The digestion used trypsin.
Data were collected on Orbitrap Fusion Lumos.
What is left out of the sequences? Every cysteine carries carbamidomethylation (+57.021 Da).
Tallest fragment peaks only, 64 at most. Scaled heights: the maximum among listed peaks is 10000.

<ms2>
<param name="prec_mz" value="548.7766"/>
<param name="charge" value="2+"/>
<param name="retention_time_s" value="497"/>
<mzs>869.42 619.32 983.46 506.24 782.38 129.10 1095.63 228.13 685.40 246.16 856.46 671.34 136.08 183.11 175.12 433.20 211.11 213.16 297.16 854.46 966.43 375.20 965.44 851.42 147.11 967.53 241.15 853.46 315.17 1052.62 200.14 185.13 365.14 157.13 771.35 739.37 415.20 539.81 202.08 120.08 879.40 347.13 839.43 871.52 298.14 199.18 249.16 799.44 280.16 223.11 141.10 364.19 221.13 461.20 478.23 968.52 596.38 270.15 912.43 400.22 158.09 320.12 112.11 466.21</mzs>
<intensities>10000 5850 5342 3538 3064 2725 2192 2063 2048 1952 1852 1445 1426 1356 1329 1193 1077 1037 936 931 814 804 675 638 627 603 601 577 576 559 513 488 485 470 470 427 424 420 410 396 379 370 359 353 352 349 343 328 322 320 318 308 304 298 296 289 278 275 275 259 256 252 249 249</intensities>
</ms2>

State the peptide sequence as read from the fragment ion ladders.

With m/z 548.7766 and charge 2+, the precursor has a neutral mass of 1095.539 Da.

y ladder, read from the C-terminal end, beginning with water plus a proton (19.018):
y1 175.12: +156.10 = R
y2 246.16: +71.04 = A
y3 375.20: +129.04 = E
y4 506.24: +131.04 = M
y5 619.32: +113.08 = L/I
y6 782.38: +163.06 = Y
y7 869.42: +87.04 = S
y8 983.46: +114.04 = N
The gap from the last y ion to the whole peptide (MH+) is 113.09, which corresponds to L/I

Series: b; read from: N-terminus; start: a proton (1.007):
b2 228.13: +227.12 = a gap, perhaps A + R, or L/I + N, or Q + V
b3 315.17: +87.04 = S
b4 478.23: +163.06 = Y

Sequence matched: INSYLMEAR (theoretical mass 1095.538 Da). The mass differences alone cannot distinguish L from I.

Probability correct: 99%
Fragment matches: y1 (175.12), y2 (246.16), y3 (375.20), y4 (506.24), y5 (619.32), y6 (782.38), y7 (869.42), y8 (983.46), b2 (228.13), b3 (315.17), b4 (478.23), y1-17 (158.09), y8-18 (965.44), y8-17 (966.43), b2-17 (211.11), b3-18 (297.16), b3-17 (298.14), b4-17 (461.20), a2 (200.14), int NS (202.08), int NSY-18 (347.13), int SYL (364.19), int NSY (365.14), Imm-Y (136.08)